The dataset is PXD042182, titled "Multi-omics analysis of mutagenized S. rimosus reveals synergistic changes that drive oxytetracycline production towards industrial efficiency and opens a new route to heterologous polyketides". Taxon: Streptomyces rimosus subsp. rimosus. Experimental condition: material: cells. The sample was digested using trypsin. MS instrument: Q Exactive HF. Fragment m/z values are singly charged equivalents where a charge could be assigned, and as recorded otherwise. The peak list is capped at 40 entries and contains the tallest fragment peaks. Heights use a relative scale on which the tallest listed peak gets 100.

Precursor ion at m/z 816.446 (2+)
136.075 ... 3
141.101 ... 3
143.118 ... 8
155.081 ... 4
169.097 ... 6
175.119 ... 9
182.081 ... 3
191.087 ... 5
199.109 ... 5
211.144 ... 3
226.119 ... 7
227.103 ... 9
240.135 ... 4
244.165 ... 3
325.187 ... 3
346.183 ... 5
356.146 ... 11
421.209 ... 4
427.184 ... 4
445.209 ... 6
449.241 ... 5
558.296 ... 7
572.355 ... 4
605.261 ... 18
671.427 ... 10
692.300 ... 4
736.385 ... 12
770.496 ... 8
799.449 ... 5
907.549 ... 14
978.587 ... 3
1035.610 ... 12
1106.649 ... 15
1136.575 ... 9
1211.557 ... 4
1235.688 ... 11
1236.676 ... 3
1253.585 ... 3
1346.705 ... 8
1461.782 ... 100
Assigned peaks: 143.118 = a2, 175.119 = y1, 199.109 = int(PE-CO), 227.103 = int(PE), 346.183 = y4, 356.146 = int(PEE), 427.184 = int(PEEA), 572.355 = y6, 671.427 = y7, 770.496 = y8, 907.549 = y9, 978.587 = y10, 1035.610 = y11, 1106.649 = y12, 1235.688 = y13, 1346.705 = y14-H2O, 1461.782 = y15
Possible peptides:
1. AVPEEAGAHVVLLGGGR [0.99]
Molecular formula: C71H118N22O22 | Intensity explained: 65% | Backbone bonds with an ion: 11 of 16 | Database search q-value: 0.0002 | Species: Streptomyces rimosus | Neutral mass: 1630.877 Da